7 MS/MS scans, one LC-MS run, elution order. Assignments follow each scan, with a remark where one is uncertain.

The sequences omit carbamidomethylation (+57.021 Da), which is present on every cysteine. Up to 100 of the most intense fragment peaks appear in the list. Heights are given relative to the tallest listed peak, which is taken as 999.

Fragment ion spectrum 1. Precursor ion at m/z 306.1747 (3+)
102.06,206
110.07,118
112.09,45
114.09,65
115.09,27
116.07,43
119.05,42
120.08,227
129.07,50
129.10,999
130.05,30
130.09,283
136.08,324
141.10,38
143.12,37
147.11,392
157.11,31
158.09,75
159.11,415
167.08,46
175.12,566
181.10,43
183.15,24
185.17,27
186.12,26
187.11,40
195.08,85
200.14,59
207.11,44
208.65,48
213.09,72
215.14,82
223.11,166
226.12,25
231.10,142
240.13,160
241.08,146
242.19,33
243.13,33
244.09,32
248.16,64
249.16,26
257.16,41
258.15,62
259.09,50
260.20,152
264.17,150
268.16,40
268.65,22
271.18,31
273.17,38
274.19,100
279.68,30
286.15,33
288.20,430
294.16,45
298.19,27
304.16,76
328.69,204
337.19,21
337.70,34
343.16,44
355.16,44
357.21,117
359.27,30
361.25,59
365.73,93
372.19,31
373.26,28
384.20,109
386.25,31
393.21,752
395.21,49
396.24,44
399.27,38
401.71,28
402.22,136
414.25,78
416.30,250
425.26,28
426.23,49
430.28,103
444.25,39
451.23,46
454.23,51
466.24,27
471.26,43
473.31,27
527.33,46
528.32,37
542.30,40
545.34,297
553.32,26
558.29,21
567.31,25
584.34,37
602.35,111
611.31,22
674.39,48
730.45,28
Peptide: IEEEKIR 50%; or LEEEKIR 50%
Annotated peaks (best match):
ion	m/z
imm(E)	102.06
imm(R-NH3)	112.09
y1-H2O	157.11
y1-NH3	158.09
y1	175.12
y3-NH3++	200.14
y3++	208.65
a2	215.14
b2	243.13
y4-H2O++	264.17
y2-NH3	271.18
y4++	273.17
y2	288.20
y5-H2O++	328.69
y5++	337.70
y6-H2O++	393.21
y3-NH3	399.27
y6++	402.22
y3	416.30
y4-H2O	527.33
y4-NH3	528.32
y4	545.34
b5-H2O	611.31
y5	674.39

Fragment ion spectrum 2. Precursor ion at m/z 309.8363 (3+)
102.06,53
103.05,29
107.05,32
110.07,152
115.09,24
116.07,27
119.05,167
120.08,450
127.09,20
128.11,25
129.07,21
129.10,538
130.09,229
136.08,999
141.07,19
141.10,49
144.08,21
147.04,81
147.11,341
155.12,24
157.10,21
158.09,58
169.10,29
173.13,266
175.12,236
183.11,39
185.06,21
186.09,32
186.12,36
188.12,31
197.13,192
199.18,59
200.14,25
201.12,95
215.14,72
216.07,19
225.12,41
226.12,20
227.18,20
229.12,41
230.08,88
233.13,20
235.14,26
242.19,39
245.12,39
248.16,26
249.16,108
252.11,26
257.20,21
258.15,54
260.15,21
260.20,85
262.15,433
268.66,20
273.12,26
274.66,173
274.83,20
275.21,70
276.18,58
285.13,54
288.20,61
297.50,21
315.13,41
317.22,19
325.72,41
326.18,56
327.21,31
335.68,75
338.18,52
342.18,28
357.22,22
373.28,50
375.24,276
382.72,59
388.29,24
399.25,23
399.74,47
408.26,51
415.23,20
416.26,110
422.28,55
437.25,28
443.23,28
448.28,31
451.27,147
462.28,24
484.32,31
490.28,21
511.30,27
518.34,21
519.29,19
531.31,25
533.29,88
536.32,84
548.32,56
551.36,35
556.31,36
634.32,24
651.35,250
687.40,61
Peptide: YIDNFKK 98%
Chemical formula: C44H66N10O12; Theoretical neutral mass: 926.4862 Da
Annotated peaks:
ion	m/z
imm(F)	120.08
y1-H2O	129.10
y1-NH3	130.09
imm(Y)	136.08
y1	147.11
a2	249.16
y2-H2O	257.20
y4-NH3++	260.15
y4++	268.66
y2	275.21
y5++	326.18
y6++	382.72
y3	422.28
y4-NH3	519.29
y4	536.32
y5-NH3	634.32
y5	651.35

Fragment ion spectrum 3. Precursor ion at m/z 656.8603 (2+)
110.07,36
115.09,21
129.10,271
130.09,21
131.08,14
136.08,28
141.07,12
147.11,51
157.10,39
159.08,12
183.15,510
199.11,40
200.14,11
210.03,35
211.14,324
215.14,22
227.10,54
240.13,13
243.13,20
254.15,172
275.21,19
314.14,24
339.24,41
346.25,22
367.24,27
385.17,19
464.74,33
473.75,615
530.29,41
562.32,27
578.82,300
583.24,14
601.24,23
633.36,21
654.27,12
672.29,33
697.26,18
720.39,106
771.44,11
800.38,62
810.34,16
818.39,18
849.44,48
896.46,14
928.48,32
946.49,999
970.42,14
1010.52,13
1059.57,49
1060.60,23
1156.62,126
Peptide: GVPLPESASEAKK 99%
Chemical formula: C57H97N15O20; Theoretical neutral mass: 1311.7034 Da
Annotated peaks:
ion	m/z
a2	129.10
y1-NH3	130.09
int(SA-CO)	131.08
int(SA-H2O)	141.07
y1	147.11
b2	157.10
int(SA)	159.08
int(PL-CO)	183.15
int(PE-CO)	199.11
int(AK)	200.14
int(PL)	211.14
int(PE)	227.10
b3	254.15
y2	275.21
int(PES)	314.14
a4	339.24
y3	346.25
b4	367.24
int(PESA)	385.17
y9-H2O++	464.74
y9++	473.75
y10++	530.29
y5	562.32
y11++	578.82
int(PESASE)	601.24
y6	633.36
y7	720.39
y8	849.44
y9-H2O	928.48
y9	946.49
y10	1059.57
y11	1156.62

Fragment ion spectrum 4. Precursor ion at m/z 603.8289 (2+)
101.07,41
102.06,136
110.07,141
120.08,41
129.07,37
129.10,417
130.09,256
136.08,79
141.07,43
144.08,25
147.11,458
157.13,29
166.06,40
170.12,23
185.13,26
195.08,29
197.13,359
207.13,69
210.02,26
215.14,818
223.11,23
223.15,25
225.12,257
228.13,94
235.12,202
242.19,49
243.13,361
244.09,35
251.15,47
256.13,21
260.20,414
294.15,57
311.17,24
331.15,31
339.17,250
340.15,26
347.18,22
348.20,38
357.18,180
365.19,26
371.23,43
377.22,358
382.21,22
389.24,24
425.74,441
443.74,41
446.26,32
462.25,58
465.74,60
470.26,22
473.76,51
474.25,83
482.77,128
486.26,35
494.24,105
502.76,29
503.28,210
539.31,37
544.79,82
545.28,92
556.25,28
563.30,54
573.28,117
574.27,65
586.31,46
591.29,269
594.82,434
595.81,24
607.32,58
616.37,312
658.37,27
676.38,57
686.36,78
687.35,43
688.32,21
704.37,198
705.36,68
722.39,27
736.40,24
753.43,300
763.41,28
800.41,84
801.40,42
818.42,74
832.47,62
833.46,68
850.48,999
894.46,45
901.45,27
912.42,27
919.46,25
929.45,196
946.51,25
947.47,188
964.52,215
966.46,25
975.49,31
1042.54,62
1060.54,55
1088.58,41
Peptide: ELNPHLNELK 99%
Chemical formula: C53H87N15O17; Theoretical neutral mass: 1205.6404 Da
Annotated peaks:
ion	m/z
a1	102.06
imm(H)	110.07
y1-H2O	129.10
y1-NH3	130.09
y1	147.11
int(PH-CO)	207.13
a2	215.14
int(HL-CO)	223.15
b2-H2O	225.12
int(LN)	228.13
int(PH)	235.12
y2-H2O	242.19
b2	243.13
int(NE)	244.09
int(HL)	251.15
y2	260.20
b3-H2O	339.17
b3-NH3	340.15
int(PHL)	348.20
b3	357.18
int(HLN)	365.19
y3-H2O	371.23
y6++	377.22
y3	389.24
y7++	425.74
int(LNPH)	462.25
int(LNEL)	470.26
y8-H2O++	473.76
y8-NH3++	474.25
y8++	482.77
y4-NH3	486.26
int(HLNE)	494.24
y4	503.28
y9++	539.31
a5	563.30
b5-H2O	573.28
b5-NH3	574.27
b5	591.29
precursor-H2O++	594.82
y5	616.37
a6	676.38
b6-H2O	686.36
b6-NH3	687.35
b6	704.37
y6-NH3	736.40
y6	753.43
b7-H2O	800.41
b7	818.42
y7-H2O	832.47
y7-NH3	833.46
y7	850.48
a8	919.46
b8-H2O	929.45
y8-H2O	946.51
b8	947.47
y8	964.52
b9-H2O	1042.54
b9	1060.54

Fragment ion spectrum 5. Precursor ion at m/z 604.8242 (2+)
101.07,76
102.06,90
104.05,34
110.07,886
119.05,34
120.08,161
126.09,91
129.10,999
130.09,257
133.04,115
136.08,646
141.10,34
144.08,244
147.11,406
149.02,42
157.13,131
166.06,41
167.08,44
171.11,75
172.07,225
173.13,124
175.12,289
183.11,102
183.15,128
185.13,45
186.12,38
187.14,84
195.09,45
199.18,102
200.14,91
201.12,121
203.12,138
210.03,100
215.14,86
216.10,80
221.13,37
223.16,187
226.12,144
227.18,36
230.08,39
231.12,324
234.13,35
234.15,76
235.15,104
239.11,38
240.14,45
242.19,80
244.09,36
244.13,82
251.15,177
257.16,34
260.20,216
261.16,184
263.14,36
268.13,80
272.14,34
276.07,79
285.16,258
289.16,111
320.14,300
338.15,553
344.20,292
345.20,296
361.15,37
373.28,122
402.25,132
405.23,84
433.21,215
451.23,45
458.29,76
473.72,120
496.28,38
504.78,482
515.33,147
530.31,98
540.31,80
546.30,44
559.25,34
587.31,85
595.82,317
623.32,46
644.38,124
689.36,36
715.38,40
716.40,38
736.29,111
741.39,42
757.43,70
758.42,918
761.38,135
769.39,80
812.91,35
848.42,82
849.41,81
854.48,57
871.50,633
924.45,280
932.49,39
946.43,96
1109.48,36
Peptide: EAHINELINR 99%
Chemical formula: C51H85N17O17; Theoretical neutral mass: 1207.6309 Da
Annotated peaks:
ion	m/z
a1	102.06
imm(H)	110.07
y1	175.12
y2-NH3	272.14
y2	289.16
b3-H2O	320.14
b3	338.15
y3	402.25
b4	451.23
y8++	504.78
y4	515.33
y9++	540.31
precursor-H2O++	595.82
y5	644.38
y6-NH3	741.39
y6	758.42
y7-NH3	854.48
y7	871.50

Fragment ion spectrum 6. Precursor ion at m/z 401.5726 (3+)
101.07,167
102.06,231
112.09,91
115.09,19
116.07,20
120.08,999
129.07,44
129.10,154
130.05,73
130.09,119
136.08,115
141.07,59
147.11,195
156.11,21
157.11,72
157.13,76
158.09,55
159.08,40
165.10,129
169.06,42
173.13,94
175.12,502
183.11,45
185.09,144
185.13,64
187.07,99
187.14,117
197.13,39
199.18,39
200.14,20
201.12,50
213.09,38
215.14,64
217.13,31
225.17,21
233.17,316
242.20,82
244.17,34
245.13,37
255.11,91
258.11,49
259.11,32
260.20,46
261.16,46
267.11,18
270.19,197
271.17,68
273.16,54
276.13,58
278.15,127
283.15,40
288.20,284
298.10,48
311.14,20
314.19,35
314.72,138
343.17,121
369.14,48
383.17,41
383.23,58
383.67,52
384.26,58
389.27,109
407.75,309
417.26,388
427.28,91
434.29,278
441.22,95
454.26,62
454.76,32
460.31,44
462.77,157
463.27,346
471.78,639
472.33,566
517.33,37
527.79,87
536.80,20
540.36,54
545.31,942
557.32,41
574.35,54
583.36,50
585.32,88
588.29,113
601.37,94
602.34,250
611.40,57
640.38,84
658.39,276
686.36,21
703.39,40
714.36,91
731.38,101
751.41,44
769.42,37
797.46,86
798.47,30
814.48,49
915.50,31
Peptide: RIFQGEALLR 99%
Chemical formula: C54H91N17O14; Theoretical neutral mass: 1201.6931 Da
Annotated peaks:
ion	m/z
imm(Q)	101.07
imm(E)	102.06
imm(R-NH3)	112.09
imm(F)	120.08
y1-H2O	157.11
int(AL-CO)	157.13
y1-NH3	158.09
int(GE-CO)	159.08
int(GE-H2O)	169.06
y1	175.12
int(AL)	185.13
int(GE)	187.07
int(IF-CO)	233.17
a2	242.20
int(GEA)	258.11
int(IF)	261.16
b2	270.19
y2-NH3	271.17
b4++	273.16
int(FQ)	276.13
y2	288.20
y3-NH3	384.26
a3	389.27
b3	417.26
y4	472.33
a5	574.35
y5-H2O	583.36
b5-NH3	585.32
y5	601.37
b5	602.34
y6-H2O	640.38
y6	658.39
a6	703.39
b6-NH3	714.36
b6	731.38
y7-NH3	769.42
b8	915.50

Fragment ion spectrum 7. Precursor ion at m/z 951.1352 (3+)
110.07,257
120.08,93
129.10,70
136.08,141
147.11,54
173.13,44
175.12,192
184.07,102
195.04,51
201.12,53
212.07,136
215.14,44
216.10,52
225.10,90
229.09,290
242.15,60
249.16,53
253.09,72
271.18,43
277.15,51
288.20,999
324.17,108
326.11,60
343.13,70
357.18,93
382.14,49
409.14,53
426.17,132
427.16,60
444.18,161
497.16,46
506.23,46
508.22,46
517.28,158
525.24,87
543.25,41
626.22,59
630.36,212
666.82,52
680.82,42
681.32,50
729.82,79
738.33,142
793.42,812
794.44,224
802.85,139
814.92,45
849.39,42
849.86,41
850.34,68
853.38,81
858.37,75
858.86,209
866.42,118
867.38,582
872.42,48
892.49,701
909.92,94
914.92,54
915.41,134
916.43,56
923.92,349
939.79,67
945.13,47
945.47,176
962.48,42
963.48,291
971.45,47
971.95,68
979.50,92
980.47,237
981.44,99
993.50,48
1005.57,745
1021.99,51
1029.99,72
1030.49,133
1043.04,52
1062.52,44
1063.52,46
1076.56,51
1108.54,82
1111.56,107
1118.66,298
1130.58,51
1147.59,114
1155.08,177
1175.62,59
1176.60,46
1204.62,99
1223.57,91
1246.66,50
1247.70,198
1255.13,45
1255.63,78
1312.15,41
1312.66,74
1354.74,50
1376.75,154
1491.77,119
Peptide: NNNTVSHVIEDHDEEILVYLNDIR 99%
Chemical formula: C122H191N35O44; Theoretical neutral mass: 2850.3784 Da
Annotated peaks:
ion	m/z
imm(H)	110.07
imm(Y)	136.08
int(TV-CO)	173.13
y1	175.12
int(TV)	201.12
b2-NH3	212.07
int(NT)	216.10
int(SH)	225.10
b2	229.09
int(YL-CO)	249.16
int(DH)	253.09
y2-NH3	271.18
int(YL)	277.15
y2	288.20
int(VSH)	324.17
b3-NH3	326.11
b3	343.13
int(EDH)	382.14
b4-H2O	426.17
b4-NH3	427.16
b4	444.18
int(EDHD)	497.16
int(YLND)	506.23
y4	517.28
b5-H2O	525.24
b5	543.25
y5	630.36
b12++	680.82
b12++ isotope	681.32
b13-NH3++	729.82
b13++	738.33
y6	793.42
b14++	802.85
y13++	814.92
b8-NH3	849.39
b15-H2O++	858.37
b15-NH3++	858.86
b8	866.42
b15++	867.38
y14++	872.42
y7	892.49
b16-H2O++	914.92
b16-NH3++	915.41
b16++	923.92
precursor-H2O+++	945.13
precursor-NH3+++	945.47
b9-NH3	962.48
b17-H2O++	971.45
b17-NH3++	971.95
b9	979.50
b17++	980.47
y16++	993.50
y8	1005.57
b18++	1029.99
b18++ isotope	1030.49
y17++	1043.04
b10	1108.54
y18++	1111.56
y9	1118.66
y19++	1155.08
y20++	1204.62
b11	1223.57
y10	1247.70
y21++	1255.13
y21++ isotope	1255.63
y22++	1312.15
y22++ isotope	1312.66
y11	1376.75
y12	1491.77
Probable co-eluting peptide: IQDLGEVAIPSFEENIK (2+), giving y1 147.11, b2 242.15, b3 357.18, y8 963.48, y9 1076.56, y11 1246.66

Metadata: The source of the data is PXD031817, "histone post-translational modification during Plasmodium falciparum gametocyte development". Sample from Plasmodium falciparum 3D7. The study characterizes histone post-translational modifications in Plasmodium falciparum gametocytes across development. Histones were extracted from early (day 4, stage II), middle (day 8, stage III-IV) and late (day 12, stage V) gametocytes and analysed by mass spectrometry. The sample: strain: 3D7; material: gametocytes; extract: acid-extracted histones, in-gel digest. Digested with trypsin. The instrument in this experiment was Q Exactive Plus.